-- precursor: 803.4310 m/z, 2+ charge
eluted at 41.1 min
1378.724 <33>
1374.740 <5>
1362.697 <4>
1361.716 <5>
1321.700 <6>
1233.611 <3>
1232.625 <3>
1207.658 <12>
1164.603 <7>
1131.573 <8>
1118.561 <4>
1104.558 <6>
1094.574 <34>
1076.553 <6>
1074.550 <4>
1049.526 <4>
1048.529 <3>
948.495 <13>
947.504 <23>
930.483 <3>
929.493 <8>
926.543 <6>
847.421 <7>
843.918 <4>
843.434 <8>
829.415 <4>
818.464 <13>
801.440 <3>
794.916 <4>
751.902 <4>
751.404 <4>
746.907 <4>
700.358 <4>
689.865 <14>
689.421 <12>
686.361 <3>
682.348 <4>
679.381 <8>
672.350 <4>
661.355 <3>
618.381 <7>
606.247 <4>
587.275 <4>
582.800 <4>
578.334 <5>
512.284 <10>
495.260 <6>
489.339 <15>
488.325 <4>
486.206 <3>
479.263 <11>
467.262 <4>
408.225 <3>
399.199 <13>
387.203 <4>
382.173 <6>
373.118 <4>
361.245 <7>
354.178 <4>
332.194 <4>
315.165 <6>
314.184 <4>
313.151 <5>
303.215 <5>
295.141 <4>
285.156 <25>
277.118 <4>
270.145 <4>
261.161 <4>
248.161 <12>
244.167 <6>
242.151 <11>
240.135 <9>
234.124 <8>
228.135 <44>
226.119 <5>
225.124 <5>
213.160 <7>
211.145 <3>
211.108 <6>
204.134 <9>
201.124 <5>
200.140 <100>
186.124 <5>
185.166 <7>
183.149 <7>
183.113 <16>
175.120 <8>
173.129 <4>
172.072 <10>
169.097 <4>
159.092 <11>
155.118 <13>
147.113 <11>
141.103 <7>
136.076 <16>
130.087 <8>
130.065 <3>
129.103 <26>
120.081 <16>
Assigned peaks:
  120.081 immonium F
  129.103 y1-H2O
  130.087 y1-NH3
  147.113 y1
  172.072 int GN
  200.140 a2
  211.108 b2-NH3
  228.135 b2
  248.161 y2
  261.161 int LF
  277.118 int FE
  285.156 b3
  361.245 y3
  382.173 b4-NH3
  399.199 b4
  489.339 y4
  495.260 b5-NH3
  512.284 b5
  618.381 y5
  661.355 y11²⁺
  689.421 y6
  689.865 y12²⁺
  794.916 prec-NH3²⁺
  801.440 y7-NH3
  818.464 y7
  929.493 y8-H2O
  930.483 y8-NH3
  947.504 y8
  1094.574 y9
  1207.658 y10
  1321.700 y11
  1378.724 y12
What it could be:
* NIGNLFEEAEKLTK [0.99]
Modifications: none
Theoretical neutral mass: 1604.8410 Da
Error: +4.0 ppm
Intensity explained: 56%
Bonds covered: 12 of 13
Precursor neutral mass: 1604.847 Da

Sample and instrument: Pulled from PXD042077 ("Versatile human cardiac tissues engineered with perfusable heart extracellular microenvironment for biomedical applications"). Species of origin: Sus scrofa domesticus. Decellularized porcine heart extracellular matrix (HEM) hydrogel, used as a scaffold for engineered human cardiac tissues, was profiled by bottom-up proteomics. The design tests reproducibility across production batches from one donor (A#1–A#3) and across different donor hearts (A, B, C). Digestion enzyme: trypsin. Instrument: Q Exactive HF; fragmentation: HCD.